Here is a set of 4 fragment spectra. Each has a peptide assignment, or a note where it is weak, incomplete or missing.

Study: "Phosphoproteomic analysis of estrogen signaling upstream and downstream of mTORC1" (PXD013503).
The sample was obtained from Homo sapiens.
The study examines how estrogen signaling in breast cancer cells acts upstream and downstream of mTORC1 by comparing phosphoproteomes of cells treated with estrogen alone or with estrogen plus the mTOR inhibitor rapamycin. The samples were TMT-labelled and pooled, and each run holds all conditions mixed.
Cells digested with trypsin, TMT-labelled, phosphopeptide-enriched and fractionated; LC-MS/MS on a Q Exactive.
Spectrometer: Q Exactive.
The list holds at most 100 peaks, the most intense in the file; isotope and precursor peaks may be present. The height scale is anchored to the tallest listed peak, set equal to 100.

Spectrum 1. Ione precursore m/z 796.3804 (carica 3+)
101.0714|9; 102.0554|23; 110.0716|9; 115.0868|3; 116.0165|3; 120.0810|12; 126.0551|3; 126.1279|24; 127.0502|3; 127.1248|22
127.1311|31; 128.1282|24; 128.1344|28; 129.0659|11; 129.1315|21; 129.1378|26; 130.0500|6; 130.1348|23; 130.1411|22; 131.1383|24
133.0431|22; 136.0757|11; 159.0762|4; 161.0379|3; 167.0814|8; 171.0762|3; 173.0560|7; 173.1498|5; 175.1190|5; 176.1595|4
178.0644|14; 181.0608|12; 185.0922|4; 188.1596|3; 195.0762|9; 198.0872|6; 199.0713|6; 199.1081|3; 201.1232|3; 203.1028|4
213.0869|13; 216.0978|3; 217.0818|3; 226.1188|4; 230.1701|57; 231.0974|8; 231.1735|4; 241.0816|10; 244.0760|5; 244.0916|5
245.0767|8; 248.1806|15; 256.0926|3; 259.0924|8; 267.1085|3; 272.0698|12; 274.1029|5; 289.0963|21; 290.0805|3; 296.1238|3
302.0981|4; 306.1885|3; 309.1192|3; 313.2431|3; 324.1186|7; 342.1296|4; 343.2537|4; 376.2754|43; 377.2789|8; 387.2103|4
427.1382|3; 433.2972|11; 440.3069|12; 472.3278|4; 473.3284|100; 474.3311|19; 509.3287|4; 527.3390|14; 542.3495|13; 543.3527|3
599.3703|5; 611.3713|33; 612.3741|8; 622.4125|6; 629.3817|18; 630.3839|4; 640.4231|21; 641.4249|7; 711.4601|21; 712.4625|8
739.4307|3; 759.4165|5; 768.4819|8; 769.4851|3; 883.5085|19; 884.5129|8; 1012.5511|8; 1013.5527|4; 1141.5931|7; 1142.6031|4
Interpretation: (tmt)-PLSLAGDEETEC(cam)QSS(ph)PK(tmt) via the M+1 peak
Est. probability: 0.98
Theoretical neutral mass: 2385.1177 Da
Cleavages seen: 10 of 16
Observed mass: 2386.119 Da (M+1 peak)
Peak labels:
- 101.07: immonium Q
- 102.06: immonium E
- 126.13: tag reporter
- 127.12: tag reporter
- 127.13: tag reporter
- 128.13: tag reporter
- 128.13: tag reporter
- 129.13: tag reporter
- 129.14: tag reporter
- 130.13: tag reporter
- 130.14: tag reporter
- 131.14: tag reporter
- 133.04: immonium C(cam)
- 230.17: tag ion
- 231.17: tag ion isotope
- 244.09: int AGD
- 302.10: int GDE
- 376.28: y1
- 377.28: y1 isotope
- 440.31: b2
- 473.33: y2
- 474.33: y2 isotope
- 509.33: b3-H2O
- 527.34: b3
- 542.35: y3-H3PO4
- 543.35: y3-H3PO4 isotope
- 622.41: b4-H2O
- 629.38: y4-H3PO4
- 630.38: y4-H3PO4 isotope
- 640.42: b4
- 641.42: b4 isotope
- 711.46: b5
- 712.46: b5 isotope
- 768.48: b6
- 769.49: b6 isotope
- 883.51: b7
- 884.51: b7 isotope
- 1012.55: b8
- 1013.55: b8 isotope
- 1141.59: b9
- 1142.60: b9 isotope

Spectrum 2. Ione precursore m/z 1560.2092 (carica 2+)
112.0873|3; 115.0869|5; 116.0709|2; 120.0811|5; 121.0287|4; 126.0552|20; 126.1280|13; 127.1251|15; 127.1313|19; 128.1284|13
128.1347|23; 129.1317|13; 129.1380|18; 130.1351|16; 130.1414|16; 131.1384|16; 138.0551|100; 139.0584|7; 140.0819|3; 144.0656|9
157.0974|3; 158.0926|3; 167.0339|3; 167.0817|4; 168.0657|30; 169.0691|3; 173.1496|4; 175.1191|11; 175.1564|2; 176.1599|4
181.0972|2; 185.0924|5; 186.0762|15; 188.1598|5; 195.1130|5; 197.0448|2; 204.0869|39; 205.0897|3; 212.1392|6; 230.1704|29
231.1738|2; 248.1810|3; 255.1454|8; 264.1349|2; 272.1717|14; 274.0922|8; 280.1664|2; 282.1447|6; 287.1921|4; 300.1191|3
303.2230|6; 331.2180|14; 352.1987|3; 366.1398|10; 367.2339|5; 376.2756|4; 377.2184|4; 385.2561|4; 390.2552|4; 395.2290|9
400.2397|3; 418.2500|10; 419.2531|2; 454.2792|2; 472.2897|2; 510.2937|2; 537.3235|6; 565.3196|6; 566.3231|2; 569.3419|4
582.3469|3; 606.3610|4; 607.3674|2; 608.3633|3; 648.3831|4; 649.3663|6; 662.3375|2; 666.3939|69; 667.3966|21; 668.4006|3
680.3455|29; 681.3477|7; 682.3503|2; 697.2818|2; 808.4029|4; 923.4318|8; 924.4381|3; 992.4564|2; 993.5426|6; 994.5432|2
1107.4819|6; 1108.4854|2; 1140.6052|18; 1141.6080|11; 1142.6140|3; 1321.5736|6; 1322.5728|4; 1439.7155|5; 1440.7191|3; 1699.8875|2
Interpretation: (tmt)-TSFDQDS(ph)DVDIFPSDFPTEPPSLPR via the M+1 peak
Est. probability: 0.99
Theoretical neutral mass: 3117.4059 Da
Cleavages seen: 15 of 24
Observed mass: 3118.404 Da (M+1 peak)
Peak labels:
- 112.09: immonium R-NH3
- 120.08: immonium F
- 126.13: tag reporter
- 127.13: tag reporter
- 127.13: tag reporter
- 128.13: tag reporter
- 128.13: tag reporter
- 129.13: tag reporter
- 129.14: tag reporter
- 130.14: tag reporter
- 130.14: tag reporter
- 131.14: tag reporter
- 157.10: int PS-CO
- 158.09: y1-NH3
- 167.08: int PS-H2O
- 175.12: y1
- 185.09: int PS
- 195.11: int PP
- 230.17: tag ion
- 231.17: tag ion isotope
- 255.15: y2-NH3
- 264.13: int PPS-H2O
- 272.17: y2
- 282.14: int PPS
- 300.12: int PSD
- 303.22: a1
- 331.22: b1
- 385.26: y3
- 390.26: a2
- 395.23: int PPSL
- 400.24: b2-H2O
- 418.25: b2
- 419.25: b2 isotope
- 454.28: y4-H2O
- 472.29: y4
- 537.32: a3
- 565.32: b3
- 566.32: b3 isotope
- 569.34: y5
- 648.38: y6-H2O
- 649.37: y6-NH3
- 662.34: b4-H2O
- 666.39: y6
- 667.40: y6 isotope
- 668.40: y6 2nd isotope
- 680.35: b4
- 681.35: b4 isotope
- 682.35: b4 2nd isotope
- 808.40: b5
- 923.43: b6
- 924.44: b6 isotope
- 992.46: b7-H3PO4
- 993.54: y9
- 994.54: y9 isotope
- 1107.48: b8-H3PO4
- 1108.49: b8-H3PO4 isotope
- 1140.61: y10
- 1141.61: y10 isotope
- 1142.61: y10 2nd isotope
- 1321.57: b10-H3PO4
- 1322.57: b10-H3PO4 isotope
- 1439.72: y13
- 1440.72: y13 isotope

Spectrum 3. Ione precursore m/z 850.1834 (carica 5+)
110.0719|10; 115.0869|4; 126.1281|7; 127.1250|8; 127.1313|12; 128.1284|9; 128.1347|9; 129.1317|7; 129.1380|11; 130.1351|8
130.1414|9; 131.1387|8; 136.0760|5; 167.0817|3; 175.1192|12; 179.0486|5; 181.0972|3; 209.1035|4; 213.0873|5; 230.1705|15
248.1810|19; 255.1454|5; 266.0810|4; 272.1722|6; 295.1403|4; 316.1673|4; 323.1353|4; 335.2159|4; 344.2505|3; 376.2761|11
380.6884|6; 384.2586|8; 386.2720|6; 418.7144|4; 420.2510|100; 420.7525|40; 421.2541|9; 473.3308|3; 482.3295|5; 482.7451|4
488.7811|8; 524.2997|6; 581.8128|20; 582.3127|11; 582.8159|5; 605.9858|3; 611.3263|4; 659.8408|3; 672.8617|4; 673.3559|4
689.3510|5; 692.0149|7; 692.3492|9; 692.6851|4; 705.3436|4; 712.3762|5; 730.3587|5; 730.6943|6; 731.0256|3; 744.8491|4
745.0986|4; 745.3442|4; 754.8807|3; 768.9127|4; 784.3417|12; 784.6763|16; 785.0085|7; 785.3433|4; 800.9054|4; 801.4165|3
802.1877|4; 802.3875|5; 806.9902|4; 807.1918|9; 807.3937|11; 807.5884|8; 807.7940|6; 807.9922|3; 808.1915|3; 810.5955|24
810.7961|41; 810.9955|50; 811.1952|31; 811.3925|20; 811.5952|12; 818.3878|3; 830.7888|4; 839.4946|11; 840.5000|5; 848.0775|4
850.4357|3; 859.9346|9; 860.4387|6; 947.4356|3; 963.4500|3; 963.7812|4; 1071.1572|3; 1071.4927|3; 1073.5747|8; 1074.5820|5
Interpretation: unknown
Observed mass: 4245.881 Da

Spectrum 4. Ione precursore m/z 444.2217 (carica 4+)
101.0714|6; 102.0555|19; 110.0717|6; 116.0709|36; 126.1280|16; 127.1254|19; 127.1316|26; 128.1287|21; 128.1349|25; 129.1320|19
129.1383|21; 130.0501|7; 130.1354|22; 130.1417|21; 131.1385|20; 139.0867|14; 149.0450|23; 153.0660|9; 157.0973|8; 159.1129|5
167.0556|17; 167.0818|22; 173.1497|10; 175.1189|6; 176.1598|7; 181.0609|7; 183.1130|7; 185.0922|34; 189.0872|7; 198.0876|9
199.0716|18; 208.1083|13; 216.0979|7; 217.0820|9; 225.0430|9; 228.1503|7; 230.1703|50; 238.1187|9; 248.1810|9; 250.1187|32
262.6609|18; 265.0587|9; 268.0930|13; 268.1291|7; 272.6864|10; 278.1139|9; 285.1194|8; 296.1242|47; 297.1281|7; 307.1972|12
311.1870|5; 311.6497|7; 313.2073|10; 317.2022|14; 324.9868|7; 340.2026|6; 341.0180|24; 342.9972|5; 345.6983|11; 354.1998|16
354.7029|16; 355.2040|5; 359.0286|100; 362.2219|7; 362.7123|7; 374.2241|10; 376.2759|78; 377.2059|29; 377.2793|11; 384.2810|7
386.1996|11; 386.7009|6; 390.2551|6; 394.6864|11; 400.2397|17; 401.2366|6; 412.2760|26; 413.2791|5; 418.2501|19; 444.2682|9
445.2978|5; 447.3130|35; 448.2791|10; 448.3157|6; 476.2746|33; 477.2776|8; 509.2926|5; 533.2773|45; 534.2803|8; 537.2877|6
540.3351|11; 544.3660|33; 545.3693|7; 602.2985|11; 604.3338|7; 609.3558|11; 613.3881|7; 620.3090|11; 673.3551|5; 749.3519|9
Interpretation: (tmt)-STDSEVSQS(ph)PAK(tmt)
Est. probability: 0.90
Competing matches: (tmt)-STDSEVS(ph)QSPAK(tmt) (0.05)
The fragments leave the site open.
Theoretical neutral mass: 1772.8599 Da
Cleavages seen: 8 of 11
Observed mass: 1772.858 Da
Peak labels (best match):
- 101.07: immonium Q
- 102.06: immonium E
- 126.13: tag reporter
- 127.13: tag reporter
- 127.13: tag reporter
- 128.13: tag reporter
- 128.13: tag reporter
- 129.13: tag reporter
- 129.14: tag reporter
- 130.14: tag reporter
- 130.14: tag reporter
- 131.14: tag reporter
- 230.17: tag ion
- 272.69: y3^2
- 307.20: y4-H3PO4^2
- 317.20: b1
- 376.28: y1
- 377.28: y1 isotope
- 390.26: a2
- 400.24: b2-H2O
- 401.24: b2-H2O isotope
- 418.25: b2
- 447.31: y2
- 448.32: y2 isotope
- 533.28: b3
- 534.28: b3 isotope
- 544.37: y3
- 545.37: y3 isotope
- 602.30: b4-H2O
- 613.39: y4-H3PO4
- 620.31: b4
- 749.35: b5